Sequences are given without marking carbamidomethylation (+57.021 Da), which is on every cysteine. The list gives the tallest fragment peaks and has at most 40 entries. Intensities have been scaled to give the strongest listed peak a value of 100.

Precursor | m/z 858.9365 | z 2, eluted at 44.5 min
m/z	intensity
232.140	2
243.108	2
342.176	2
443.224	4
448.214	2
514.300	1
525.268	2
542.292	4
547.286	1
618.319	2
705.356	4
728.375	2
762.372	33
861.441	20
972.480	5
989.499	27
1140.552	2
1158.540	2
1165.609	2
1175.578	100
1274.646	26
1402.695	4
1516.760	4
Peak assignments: 1175.578: y11 | 762.372: y8 | 989.499: y10 | 1274.646: y12 | 861.441: y9 | 972.480: y10-NH3 | 705.356: y7 | 1402.695: y13 | 542.292: b5 | 1516.760: y14 | 443.224: b4 | 243.108: int(NQ) | 232.140: y2 | 525.268: b5-NH3 | 342.176: int(VNQ) | 448.214: y4 | 618.319: y6 | 728.375: b6 | 547.286: y5 | 514.300: a5
Match: TVNQVWQVGSAVTDGR
Assignment confidence: very high
Mods: none | Elemental formula: C73H117N23O25 | Calculated monoisotopic mass: 1715.8591 Da | Precursor mass error: -0.4 ppm | Intensity explained: 98% | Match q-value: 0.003 | Order not fixed by the main ion series: T1-V2, T13-D14, G15-R16

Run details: For digestion, trypsin was used. For these measurements the instrument was Q Exactive.